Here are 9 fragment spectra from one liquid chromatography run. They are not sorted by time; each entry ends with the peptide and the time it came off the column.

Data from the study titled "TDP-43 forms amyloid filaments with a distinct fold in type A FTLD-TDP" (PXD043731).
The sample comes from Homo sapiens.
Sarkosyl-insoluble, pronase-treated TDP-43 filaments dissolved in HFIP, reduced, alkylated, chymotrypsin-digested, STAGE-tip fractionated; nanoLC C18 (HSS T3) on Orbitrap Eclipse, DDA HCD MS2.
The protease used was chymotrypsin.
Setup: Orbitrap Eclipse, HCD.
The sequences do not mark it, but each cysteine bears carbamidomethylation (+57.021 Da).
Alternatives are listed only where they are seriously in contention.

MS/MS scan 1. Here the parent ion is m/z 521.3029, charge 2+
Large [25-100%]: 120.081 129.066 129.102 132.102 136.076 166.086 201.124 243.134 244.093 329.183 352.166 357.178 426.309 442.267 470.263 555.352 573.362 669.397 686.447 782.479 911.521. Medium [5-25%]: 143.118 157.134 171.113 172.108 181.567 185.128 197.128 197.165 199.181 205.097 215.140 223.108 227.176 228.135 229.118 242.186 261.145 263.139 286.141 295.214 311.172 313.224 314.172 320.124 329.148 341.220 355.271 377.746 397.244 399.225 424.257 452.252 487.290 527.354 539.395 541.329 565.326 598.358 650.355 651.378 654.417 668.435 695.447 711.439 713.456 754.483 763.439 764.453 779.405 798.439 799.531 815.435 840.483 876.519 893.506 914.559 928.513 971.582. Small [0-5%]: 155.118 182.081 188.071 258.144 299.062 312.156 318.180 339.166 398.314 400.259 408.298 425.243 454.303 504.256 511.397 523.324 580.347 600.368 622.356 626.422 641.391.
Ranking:
- ILKAISSYF (confident)
Fragment ions: 120.081 is imm F, 136.076 is imm Y, 166.086 is y1, 199.181 is a2, 227.176 is b2, 313.224 is internal LKA, 329.148 is y2, 355.271 is b3, 398.314 is a4, 408.298 is b4-H2O, 426.309 is b4, 511.397 is a5, 539.395 is b5, 626.422 is b6, 695.447 is b7-H2O, 713.456 is b7, 815.435 is y7, 876.519 is b8, 928.513 is y8
Elution time: 97.0 minutes

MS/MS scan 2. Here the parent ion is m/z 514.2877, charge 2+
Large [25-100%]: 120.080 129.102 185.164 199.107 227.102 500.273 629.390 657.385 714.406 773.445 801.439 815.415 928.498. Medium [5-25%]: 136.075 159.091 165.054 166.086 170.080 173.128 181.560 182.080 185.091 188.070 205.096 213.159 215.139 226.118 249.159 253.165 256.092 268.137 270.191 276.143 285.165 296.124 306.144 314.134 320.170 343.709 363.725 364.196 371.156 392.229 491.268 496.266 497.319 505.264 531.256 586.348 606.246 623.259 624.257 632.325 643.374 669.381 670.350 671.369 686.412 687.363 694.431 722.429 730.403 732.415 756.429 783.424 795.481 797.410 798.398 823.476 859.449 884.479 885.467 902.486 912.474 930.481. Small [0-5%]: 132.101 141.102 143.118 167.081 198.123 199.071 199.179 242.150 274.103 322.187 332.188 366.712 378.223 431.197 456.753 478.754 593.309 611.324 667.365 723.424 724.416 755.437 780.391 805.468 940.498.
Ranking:
- VLQRPQTW (confident)
Fragment ions: 159.091 is imm W, 185.164 is a2, 205.096 is y1, 213.159 is b2, 306.144 is y2, 497.319 is b4, 531.256 is y4, 687.363 is y5, 694.431 is a6, 722.429 is b6, 795.481 is a7, 797.410 is y6-H2O, 805.468 is b7-H2O, 815.415 is y6, 823.476 is b7, 928.498 is y7
Elution time: 42.2 minutes

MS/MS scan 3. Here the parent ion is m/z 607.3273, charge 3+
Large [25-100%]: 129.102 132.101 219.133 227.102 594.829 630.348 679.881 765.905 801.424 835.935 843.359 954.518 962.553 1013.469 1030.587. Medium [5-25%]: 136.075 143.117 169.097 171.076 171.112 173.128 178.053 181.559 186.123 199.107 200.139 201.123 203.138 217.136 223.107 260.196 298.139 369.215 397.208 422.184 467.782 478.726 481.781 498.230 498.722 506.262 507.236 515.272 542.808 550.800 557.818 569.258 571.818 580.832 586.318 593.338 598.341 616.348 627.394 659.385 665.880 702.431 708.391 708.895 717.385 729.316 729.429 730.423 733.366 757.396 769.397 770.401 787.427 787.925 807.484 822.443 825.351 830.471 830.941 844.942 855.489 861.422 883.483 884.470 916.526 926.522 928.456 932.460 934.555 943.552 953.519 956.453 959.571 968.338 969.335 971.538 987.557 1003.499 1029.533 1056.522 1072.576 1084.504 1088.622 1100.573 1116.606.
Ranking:
- KGRVSVPTHPEAVGDASL (confident)
Fragment ions: 132.101 is y1, 169.097 is b2-NH3, 186.123 is b2, 201.123 is y2-H2O, 219.133 is y2, 298.139 is internal PEA, 397.208 is internal PEAV, 481.781 is b9 2+, 569.258 is internal PEAVGD, 586.318 is b11-NH3 2+, 594.829 is b11 2+, 627.394 is b6, 630.348 is b12 2+, 679.881 is b13 2+, 708.391 is b14 2+, 708.895 is b14 2+ isotope, 757.396 is b15-NH3 2+, 765.905 is b15 2+, 801.424 is b16 2+, 807.484 is b8-H2O, 835.935 is b17-H2O 2+, 844.942 is b17 2+, 934.555 is a9, 962.553 is b9
Probably mixed in: ERAEAGDNLGAL, 2+, precursor 608.30. Ions: 203.138 is y2, 729.316 is b7, 843.359 is b8, 1013.469 is b10, 1084.504 is b11
Elution time: 42.3 minutes

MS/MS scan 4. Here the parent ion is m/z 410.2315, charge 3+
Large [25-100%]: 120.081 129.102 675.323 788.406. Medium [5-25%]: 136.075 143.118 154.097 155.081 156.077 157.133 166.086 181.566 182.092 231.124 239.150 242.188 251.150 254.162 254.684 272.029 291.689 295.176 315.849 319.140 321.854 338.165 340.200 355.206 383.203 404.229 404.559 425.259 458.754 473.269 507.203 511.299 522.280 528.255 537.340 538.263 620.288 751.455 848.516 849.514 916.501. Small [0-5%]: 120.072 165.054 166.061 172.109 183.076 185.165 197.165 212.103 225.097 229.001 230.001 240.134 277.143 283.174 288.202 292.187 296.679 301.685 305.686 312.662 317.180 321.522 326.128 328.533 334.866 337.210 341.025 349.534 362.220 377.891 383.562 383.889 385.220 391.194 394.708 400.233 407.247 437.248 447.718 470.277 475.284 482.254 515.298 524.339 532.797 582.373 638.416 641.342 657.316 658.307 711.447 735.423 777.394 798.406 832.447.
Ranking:
- QAIKIHRDTF (confident)
Fragment ions: 120.081 is imm F, 166.086 is y1, 172.109 is a2, 182.092 is b2-H2O, 183.076 is b2-NH3, 295.176 is b3-H2O, 337.210 is b6-H2O 2+, 338.165 is y5 2+, 394.708 is y6 2+, 404.229 is prec-H2O 3+, 404.559 is prec-NH3 3+, 458.754 is y7 2+, 473.269 is b8-NH3 2+, 515.298 is y8 2+, 522.280 is internal IHRD, 537.340 is b5-NH3, 538.263 is y4, 657.316 is y5-H2O, 675.323 is y5, 788.406 is y6, 916.501 is y7
Elution time: 26.9 minutes

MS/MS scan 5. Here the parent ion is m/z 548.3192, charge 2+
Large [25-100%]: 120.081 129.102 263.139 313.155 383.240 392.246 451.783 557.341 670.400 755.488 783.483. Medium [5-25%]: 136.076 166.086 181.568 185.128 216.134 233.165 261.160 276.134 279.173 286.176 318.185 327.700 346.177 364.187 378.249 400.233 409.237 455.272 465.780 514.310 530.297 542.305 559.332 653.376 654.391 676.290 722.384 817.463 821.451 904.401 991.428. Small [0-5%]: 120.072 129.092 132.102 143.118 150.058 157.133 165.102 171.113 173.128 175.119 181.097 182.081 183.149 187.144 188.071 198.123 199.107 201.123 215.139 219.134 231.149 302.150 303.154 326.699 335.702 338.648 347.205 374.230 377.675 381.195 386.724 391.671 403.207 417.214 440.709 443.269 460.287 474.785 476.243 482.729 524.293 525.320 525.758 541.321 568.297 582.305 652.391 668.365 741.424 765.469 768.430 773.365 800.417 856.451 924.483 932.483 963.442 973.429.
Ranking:
- RIGQSKIFF (probable)
Fragment ions: 120.081 is imm F, 143.118 is internal IG-CO, 166.086 is y1, 171.113 is internal IG, 198.123 is internal SK-H2O, 216.134 is internal SK, 219.134 is b4-H2O 2+, 233.165 is internal IF-CO, 261.160 is internal IF, 313.155 is y2, 326.699 is b6-H2O 2+, 335.702 is b6 2+, 383.240 is b7-H2O 2+, 392.246 is b7 2+, 455.272 is b4, 465.780 is b8 2+, 514.310 is a5, 524.293 is b5-H2O, 542.305 is b5, 652.391 is b6-H2O, 653.376 is b6-NH3, 670.400 is b6, 755.488 is a7, 765.469 is b7-H2O, 783.483 is b7
Elution time: 59.1 minutes

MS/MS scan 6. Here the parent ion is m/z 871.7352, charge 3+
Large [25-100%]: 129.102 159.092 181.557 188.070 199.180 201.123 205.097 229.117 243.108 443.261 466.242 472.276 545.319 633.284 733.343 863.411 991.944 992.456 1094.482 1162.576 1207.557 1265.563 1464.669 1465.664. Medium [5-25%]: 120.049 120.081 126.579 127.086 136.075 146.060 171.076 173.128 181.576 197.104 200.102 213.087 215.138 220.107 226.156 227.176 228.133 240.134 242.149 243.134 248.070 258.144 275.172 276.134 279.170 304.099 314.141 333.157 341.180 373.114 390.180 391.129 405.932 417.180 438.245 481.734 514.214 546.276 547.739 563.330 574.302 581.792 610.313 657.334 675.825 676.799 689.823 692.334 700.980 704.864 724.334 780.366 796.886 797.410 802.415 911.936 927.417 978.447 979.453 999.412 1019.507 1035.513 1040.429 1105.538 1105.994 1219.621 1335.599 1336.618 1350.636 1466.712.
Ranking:
- IQSHPESAEDLQEKCTELNQAW (confident)
Fragment ions: 159.092 is imm W, 205.097 is y1, 242.149 is b2, 276.134 is y2, 373.114 is internal CTE-H2O, 390.180 is internal KCT, 391.129 is internal CTE, 438.245 is a4, 466.242 is b4, 514.214 is internal PESAE, 546.276 is b5-NH3, 547.739 is b10 2+, 692.334 is b6, 724.334 is b13-NH3 2+, 796.886 is b14 2+, 927.417 is b16 2+, 979.453 is b9, 991.944 is b17 2+, 1094.482 is b10, 1207.557 is b11, 1335.599 is b12, 1464.669 is b13
Elution time: 61.6 minutes

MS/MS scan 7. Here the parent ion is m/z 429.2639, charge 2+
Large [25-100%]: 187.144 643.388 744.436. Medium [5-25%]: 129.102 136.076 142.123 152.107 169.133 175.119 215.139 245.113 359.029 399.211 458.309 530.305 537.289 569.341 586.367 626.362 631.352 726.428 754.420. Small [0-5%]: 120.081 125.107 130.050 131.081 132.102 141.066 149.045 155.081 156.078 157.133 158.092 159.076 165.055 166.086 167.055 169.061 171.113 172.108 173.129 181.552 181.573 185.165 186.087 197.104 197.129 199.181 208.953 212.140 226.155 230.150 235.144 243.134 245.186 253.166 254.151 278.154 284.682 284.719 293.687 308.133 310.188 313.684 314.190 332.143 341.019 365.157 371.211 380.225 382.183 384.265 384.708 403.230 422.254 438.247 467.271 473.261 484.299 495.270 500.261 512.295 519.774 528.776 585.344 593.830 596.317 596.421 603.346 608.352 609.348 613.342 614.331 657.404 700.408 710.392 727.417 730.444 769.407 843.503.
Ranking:
- LTGQGRLL (confident)
Fragment ions: 131.081 is internal TG-CO, 132.102 is y1, 141.066 is internal TG-H2O, 158.092 is internal GQ-CO, 159.076 is internal TG, 186.087 is internal GQ, 187.144 is a2, 197.129 is b2-H2O, 215.139 is b2, 245.186 is y2, 254.151 is b3-H2O, 293.687 is y5 2+, 313.684 is y6-NH3 2+, 399.211 is internal GQGR, 458.309 is y4, 569.341 is y5-NH3, 585.344 is a6, 586.367 is y5, 596.317 is b6-NH3, 613.342 is b6, 626.362 is y6-NH3, 643.388 is y6, 726.428 is b7, 727.417 is y7-NH3, 744.436 is y7
Elution time: 38.2 minutes

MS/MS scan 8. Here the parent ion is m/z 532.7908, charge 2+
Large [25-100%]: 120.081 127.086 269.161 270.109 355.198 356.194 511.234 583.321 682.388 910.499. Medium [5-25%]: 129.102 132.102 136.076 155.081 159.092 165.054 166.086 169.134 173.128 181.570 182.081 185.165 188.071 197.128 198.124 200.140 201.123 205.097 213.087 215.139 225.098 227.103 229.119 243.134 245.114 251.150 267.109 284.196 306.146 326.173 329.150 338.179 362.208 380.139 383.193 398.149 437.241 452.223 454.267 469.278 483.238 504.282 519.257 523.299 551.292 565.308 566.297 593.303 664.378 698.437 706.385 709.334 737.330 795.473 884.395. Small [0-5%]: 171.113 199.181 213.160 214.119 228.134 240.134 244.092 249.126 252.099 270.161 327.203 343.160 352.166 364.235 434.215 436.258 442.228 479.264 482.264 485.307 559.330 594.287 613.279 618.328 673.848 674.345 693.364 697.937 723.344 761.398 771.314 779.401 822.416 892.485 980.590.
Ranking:
- GPDLVNISHL (confident)
Fragment ions: 127.086 is a2, 132.102 is y1, 155.081 is b2, 173.128 is internal IS-CO, 185.165 is internal LV-CO, 200.140 is internal NI-CO, 201.123 is internal IS, 213.087 is internal PD, 213.160 is internal LV, 214.119 is internal VN, 225.098 is internal SH, 228.134 is internal NI, 229.119 is internal DL, 251.150 is y2-H2O, 252.099 is b3-H2O, 269.161 is y2, 270.109 is b3, 326.173 is internal PDL, 327.203 is internal LVN, 338.179 is y3-H2O, 355.198 is a4, 356.194 is y3, 383.193 is b4, 442.228 is internal DLVN, 452.223 is internal NISH, 454.267 is a5, 469.278 is y4, 482.264 is b5, 504.282 is y9 2+, 565.308 is y5-H2O, 566.297 is y5-NH3, 583.321 is y5, 664.378 is y6-H2O, 682.388 is y6, 779.401 is b8-NH3, 795.473 is y7, 892.485 is y8-H2O, 910.499 is y8
Elution time: 78.8 minutes

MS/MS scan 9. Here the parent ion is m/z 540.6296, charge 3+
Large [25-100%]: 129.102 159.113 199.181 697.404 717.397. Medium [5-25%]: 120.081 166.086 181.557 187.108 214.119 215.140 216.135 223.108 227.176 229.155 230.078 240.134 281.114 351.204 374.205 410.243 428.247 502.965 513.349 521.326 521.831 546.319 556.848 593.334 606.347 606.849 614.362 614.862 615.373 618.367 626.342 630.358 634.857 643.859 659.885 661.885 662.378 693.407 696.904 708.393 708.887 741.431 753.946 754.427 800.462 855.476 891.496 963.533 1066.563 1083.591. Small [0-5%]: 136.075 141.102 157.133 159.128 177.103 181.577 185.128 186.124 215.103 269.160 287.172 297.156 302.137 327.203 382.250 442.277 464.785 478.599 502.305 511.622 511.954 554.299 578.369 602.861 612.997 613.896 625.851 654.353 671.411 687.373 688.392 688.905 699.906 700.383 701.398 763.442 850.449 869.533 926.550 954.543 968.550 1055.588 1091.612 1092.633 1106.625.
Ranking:
- SVDNLKLRDVEKGF (confident)
Fragment ions: 120.081 is imm F, 159.113 is a2, 166.086 is y1, 187.108 is b2, 223.108 is y2, 302.137 is b3, 351.204 is y3, 478.599 is y12 3+, 511.622 is y13 3+, 511.954 is y13 3+ isotope, 546.319 is y9 2+, 602.861 is y10 2+, 626.342 is b11-H2O 2+, 659.885 is y11 2+, 708.393 is y12-H2O 2+, 708.887 is y12-NH3 2+, 717.397 is y12 2+, 850.449 is y7, 926.550 is b8, 963.533 is y8
Elution time: 57.6 minutes